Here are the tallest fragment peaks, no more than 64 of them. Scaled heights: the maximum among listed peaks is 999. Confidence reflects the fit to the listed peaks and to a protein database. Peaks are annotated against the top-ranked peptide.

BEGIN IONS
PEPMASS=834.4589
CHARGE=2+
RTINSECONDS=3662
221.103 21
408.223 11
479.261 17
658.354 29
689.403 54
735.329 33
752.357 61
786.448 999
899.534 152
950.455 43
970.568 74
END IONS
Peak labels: 408.22 y3+; 479.26 y4+; 689.40 y6+; 752.36 b7-NH3+; 786.45 y7+; 899.53 y8+; 970.57 y9+
Possible peptides:
  LLNENNALPPLANFK (90%)
Calculated mass: 1666.9043 Da
Mass error: -0.6 ppm
Matched intensity: 92%
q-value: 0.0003
Observed mass: 1666.903 Da

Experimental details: Peptides were produced with trypsin as the protease. Acquired on Q Exactive.